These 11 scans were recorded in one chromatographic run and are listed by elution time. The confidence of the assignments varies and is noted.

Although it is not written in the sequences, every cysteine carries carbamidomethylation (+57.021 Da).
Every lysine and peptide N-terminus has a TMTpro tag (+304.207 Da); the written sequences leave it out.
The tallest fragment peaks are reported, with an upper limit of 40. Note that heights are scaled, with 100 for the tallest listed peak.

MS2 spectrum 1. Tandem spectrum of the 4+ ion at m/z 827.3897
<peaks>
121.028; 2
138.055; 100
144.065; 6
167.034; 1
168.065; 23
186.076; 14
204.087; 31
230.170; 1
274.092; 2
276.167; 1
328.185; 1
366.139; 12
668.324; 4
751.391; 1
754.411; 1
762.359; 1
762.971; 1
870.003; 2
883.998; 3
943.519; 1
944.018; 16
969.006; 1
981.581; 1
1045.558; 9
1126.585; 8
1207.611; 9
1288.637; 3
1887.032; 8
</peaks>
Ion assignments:
* 138.06 = HexNAc fragment
* 204.09 = HexNAc
* 168.07 = HexNAc-2H2O
* 944.02 = Y1^2
* 186.08 = HexNAc-H2O
* 366.14 = HexHexNAc
* 1045.56 = Y2^2
* 1207.61 = Y4^2
* 1126.59 = Y3^2
* 1887.03 = Y1
* 144.07 = HexNAc fragment
* 1288.64 = Y5^2
* 981.58 = b3
* 751.39 = Y3^3
* 276.17 = y2
Best candidate: KEDALN[Glycan:HexNAc4Hex5]ETR
Estimated confidence: 0.90
Chemical formula: C121[13C]14H226N20[15N]4O69
Share of listed intensity explained: 91%
Bonds covered: 2 of 8
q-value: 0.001
Measured neutral mass: 3305.530 Da
Residues whose order the peaks leave open: K1-D3, A4-E7, T8-R9

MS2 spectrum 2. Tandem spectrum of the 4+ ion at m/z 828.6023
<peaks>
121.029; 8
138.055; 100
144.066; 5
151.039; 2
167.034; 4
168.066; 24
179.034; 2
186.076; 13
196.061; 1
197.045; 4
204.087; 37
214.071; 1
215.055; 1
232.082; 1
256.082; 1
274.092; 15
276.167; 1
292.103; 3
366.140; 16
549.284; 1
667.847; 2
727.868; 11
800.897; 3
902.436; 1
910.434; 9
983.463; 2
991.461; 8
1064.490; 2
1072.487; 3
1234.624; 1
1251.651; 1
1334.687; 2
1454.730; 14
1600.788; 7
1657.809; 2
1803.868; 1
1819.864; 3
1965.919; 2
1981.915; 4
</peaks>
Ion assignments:
* 138.06 = HexNAc fragment
* 204.09 = HexNAc
* 168.07 = HexNAc-2H2O
* 366.14 = HexHexNAc
* 274.09 = NeuAc-H2O
* 1454.73 = Y1
* 186.08 = HexNAc-H2O
* 727.87 = Y1^2
* 910.43 = Y3^2
* 991.46 = Y4^2
* 1600.79 = Y1+Fuc
* 144.07 = HexNAc fragment
* 1981.92 = Y4
* 1072.49 = Y5^2
* 292.10 = NeuAc
* 1819.86 = Y3
* 800.90 = Y1+Fuc^2
* 1657.81 = Y2
* 549.28 = b2
* 1803.87 = Y2+Fuc
* 1251.65 = Y0
* 902.44 = Y2+Fuc^2
* 276.17 = y2
Best candidate: EDALN[Glycan:HexNAc4Hex5Fuc1NeuAc1]ETR
Estimated confidence: 0.90
Chemical formula: C124[13C]7H216N18[15N]2O77
Share of listed intensity explained: 88%
Bonds covered: 2 of 7
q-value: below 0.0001
Measured neutral mass: 3310.380 Da
Residues whose order the peaks leave open: E1-D2, A3-E6, T7-R8

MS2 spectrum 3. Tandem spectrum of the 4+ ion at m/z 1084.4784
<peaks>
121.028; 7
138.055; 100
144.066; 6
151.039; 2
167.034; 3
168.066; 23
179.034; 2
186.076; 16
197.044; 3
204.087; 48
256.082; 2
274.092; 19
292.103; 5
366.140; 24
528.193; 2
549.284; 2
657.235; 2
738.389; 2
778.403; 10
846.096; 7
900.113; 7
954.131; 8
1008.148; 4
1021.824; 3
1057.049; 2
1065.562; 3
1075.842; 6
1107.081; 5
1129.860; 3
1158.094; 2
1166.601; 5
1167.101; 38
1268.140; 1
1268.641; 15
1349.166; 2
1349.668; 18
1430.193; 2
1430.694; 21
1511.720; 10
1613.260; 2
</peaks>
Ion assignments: -
Best candidate: unidentified
Measured neutral mass: 4333.884 Da

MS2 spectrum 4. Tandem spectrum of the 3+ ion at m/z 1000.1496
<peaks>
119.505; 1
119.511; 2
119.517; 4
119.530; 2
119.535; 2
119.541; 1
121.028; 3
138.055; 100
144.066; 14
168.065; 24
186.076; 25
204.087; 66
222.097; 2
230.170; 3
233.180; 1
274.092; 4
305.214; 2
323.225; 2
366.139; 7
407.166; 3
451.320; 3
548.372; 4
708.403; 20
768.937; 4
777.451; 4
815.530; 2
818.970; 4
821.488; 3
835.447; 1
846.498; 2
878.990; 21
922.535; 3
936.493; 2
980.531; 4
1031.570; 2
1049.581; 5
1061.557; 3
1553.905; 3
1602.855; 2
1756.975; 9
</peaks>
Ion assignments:
* 138.06 = HexNAc fragment
* 204.09 = HexNAc
* 186.08 = HexNAc-H2O
* 168.07 = HexNAc-2H2O
* 878.99 = Y1^2
* 708.40 = y3
* 144.07 = HexNAc fragment
* 1756.98 = Y1
* 366.14 = HexHexNAc
* 777.45 = Y0^2
* 980.53 = Y2^2
* 1553.91 = Y0
* 451.32 = y1
* 922.54 = y5
* 821.49 = y4
* 1061.56 = Y3^2
* 305.21 = intact tag
* 846.50 = b6
Best candidate: GGNVTLPCK, glycosylated (about 1445 Da of glycan, composition uncertain)
Estimated confidence: 0.90
Measured neutral mass: 2997.427 Da

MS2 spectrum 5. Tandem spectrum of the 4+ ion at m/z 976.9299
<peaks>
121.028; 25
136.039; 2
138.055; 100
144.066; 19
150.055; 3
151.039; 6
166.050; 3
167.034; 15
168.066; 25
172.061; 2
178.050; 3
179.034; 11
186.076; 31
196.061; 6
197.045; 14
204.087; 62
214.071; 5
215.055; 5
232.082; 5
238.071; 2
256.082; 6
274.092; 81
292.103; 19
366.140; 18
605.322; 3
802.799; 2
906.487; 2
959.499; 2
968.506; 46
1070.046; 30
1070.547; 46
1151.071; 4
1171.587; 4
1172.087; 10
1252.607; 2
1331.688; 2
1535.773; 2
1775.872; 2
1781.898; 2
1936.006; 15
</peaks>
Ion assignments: -
Best candidate: unassigned
Measured neutral mass: 3903.690 Da

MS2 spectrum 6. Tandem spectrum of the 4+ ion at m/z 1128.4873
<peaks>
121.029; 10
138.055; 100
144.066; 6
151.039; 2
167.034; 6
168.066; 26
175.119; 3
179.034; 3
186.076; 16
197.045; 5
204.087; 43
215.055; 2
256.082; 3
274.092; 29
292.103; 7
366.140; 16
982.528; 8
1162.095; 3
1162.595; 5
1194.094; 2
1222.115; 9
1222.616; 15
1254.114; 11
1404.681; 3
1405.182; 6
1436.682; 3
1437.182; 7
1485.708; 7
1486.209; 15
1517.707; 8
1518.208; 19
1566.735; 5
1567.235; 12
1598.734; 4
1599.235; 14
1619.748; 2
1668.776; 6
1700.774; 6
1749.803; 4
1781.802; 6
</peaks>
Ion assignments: -
Best candidate: unknown
Measured neutral mass: 4509.920 Da

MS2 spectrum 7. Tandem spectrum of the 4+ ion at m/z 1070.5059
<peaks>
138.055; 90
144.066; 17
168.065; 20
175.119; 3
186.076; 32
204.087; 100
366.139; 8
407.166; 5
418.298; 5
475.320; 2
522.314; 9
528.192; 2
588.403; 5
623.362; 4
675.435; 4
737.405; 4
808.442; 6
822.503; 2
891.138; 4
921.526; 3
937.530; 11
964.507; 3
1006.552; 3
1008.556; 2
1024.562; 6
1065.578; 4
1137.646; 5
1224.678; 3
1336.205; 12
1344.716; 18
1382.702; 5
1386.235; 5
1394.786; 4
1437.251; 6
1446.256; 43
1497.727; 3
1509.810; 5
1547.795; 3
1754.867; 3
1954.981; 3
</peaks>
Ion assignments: -
Best candidate: none found
Measured neutral mass: 4277.994 Da

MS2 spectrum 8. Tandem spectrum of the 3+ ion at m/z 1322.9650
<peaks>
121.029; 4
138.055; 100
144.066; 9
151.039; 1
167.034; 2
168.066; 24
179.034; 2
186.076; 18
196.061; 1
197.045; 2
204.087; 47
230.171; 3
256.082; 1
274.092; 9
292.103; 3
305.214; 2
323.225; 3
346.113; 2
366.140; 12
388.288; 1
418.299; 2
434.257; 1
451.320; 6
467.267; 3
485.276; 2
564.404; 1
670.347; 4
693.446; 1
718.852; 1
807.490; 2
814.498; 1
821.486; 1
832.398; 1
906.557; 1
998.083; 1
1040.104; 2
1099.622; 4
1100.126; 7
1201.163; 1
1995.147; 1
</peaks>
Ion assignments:
* 138.06 = HexNAc fragment
* 204.09 = HexNAc
* 168.07 = HexNAc-2H2O
* 186.08 = HexNAc-H2O
* 366.14 = HexHexNAc
* 144.07 = HexNAc fragment
* 1100.13 = Y1^2 13C
* 451.32 = y1
* 1099.62 = Y1^2
* 807.49 = y4
* 305.21 = intact tag
* 1201.16 = Y2^2
* 998.08 = Y0^2
* 564.40 = y2
* 434.26 = b1
* 906.56 = y5
* 1995.15 = Y0
* 693.45 = y3
Best candidate: EVNDTLLVNELK, glycosylated (about 1972 Da of glycan, composition uncertain)
Estimated confidence: 0.90
Measured neutral mass: 3965.873 Da

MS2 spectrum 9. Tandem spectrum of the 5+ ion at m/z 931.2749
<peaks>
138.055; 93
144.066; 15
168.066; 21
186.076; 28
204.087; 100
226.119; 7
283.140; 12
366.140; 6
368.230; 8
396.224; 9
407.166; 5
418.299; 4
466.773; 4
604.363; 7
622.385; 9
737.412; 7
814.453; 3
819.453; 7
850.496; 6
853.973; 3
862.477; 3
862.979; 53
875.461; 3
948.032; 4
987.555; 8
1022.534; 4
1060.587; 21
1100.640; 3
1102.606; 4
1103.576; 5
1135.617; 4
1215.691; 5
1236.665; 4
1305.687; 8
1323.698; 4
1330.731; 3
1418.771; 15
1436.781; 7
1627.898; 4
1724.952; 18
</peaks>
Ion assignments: -
Best candidate: not identified
Measured neutral mass: 4651.338 Da

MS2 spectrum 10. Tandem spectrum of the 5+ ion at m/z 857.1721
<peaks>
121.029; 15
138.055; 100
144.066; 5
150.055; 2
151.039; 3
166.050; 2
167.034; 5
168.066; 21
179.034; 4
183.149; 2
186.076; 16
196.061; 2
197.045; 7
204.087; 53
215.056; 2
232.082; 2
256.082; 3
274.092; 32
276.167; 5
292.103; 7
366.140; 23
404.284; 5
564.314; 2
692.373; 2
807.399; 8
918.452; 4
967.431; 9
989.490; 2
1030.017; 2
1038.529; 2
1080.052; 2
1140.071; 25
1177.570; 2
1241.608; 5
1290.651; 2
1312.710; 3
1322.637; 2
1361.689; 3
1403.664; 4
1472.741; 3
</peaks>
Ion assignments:
* 138.06 = HexNAc fragment
* 204.09 = HexNAc
* 274.09 = NeuAc-H2O
* 1140.07 = Y1^2
* 366.14 = HexHexNAc
* 168.07 = HexNAc-2H2O
* 186.08 = HexNAc-H2O
* 967.43 = b5
* 807.40 = b4
* 292.10 = NeuAc
* 144.07 = HexNAc fragment
* 276.17 = y2
* 1241.61 = Y2^2
* 404.28 = b1
* 1403.66 = Y4^2
* 1361.69 = b9
* 564.31 = b2
* 692.37 = b3
* 1290.65 = b8
* 1322.64 = Y3^2
* 1177.57 = b7
* 1038.53 = Y0^2
Best candidate: VCQDCPLLAPLN[Glycan:HexNAc4Hex5NeuAc2]DTR with an M+1 precursor
Estimated confidence: 0.90
Chemical formula: C165[13C]7H283N29[15N]2O89S2
Share of listed intensity explained: 84%
Bonds covered: 9 of 14
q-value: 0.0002
Measured neutral mass: 4280.824 Da (M+1 peak)
Residues whose order the peaks leave open: P6-L7, P10-D13, T14-R15

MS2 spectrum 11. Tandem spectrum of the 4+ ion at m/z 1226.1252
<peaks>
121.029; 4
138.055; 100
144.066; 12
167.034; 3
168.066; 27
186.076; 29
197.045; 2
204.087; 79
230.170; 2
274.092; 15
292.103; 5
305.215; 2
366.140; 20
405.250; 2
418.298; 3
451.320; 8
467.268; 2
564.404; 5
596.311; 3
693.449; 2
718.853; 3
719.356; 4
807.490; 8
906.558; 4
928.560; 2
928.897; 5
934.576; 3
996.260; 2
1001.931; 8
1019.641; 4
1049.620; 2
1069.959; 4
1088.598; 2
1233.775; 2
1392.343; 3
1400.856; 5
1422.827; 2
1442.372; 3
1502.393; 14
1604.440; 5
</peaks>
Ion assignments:
* 138.06 = HexNAc fragment
* 204.09 = HexNAc
* 186.08 = HexNAc-H2O
* 168.07 = HexNAc-2H2O
* 366.14 = HexHexNAc
* 274.09 = NeuAc-H2O
* 1502.39 = Y1^2
* 144.07 = HexNAc fragment
* 1001.93 = Y1^3
* 807.49 = y4
* 451.32 = y1
* 1400.86 = Y0^2
* 292.10 = NeuAc
* 564.40 = y2
* 906.56 = y5
* 1019.64 = y6
* 418.30 = b1
* 1233.78 = y8
* 693.45 = y3
* 305.22 = intact tag
Best candidate: IFLKEVNDTLLVNELK plus an N-glycan near 2101 Da; its composition is open
Estimated confidence: 0.90
Measured neutral mass: 4900.472 Da

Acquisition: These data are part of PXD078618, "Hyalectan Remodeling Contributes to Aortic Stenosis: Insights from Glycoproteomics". The sample under study is from Homo sapiens. The sample: material: aortic valve leaflet; extract: guanidine HCl extract, glycopeptide enriched (HILIC-Z); multiplexed groups: control valve, noncalcified and calcified regions of diseased valve, pooled reference. The peptides come from proteins digested with trypsin. Fragmentation by HCD; spectra measured on Orbitrap Ascend.